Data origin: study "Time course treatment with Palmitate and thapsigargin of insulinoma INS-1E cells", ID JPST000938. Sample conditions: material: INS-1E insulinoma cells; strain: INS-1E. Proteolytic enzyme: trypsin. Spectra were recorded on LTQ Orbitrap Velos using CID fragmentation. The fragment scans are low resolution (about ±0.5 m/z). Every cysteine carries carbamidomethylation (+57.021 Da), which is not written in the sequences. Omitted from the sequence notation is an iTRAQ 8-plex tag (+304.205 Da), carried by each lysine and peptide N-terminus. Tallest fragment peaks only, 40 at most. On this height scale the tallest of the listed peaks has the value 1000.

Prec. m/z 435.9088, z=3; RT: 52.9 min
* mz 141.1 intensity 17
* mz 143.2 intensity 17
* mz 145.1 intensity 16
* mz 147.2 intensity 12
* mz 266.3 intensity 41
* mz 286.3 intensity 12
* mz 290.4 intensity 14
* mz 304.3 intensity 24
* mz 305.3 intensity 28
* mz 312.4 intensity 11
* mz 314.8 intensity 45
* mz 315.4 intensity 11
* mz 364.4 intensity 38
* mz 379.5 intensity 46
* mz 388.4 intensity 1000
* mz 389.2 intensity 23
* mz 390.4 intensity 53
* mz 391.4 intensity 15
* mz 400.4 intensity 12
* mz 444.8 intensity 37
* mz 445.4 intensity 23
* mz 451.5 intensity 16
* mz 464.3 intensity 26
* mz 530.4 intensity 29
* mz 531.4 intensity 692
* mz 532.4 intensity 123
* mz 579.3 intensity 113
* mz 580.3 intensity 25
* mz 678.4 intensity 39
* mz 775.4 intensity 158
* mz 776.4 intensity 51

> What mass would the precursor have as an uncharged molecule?
By the relation M = (m/z − 1.00728) × 3, M is 1304.705 Da.

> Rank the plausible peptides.
  LLPVDCER (0.99)

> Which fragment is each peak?
304.3 y2
314.8 b3^2
364.4 b4^2
388.4 y6^2
390.4 a1
444.8 y7^2
464.3 y3
531.4 b2
532.4 b2 iso1
579.3 y4
580.3 y4 iso1
678.4 y5
775.4 y6
776.4 y6 iso1

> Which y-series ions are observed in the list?
y2, y3, y4, y5, y6 and y7.

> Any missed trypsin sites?
None were missed.

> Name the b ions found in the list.
b2, b3 and b4.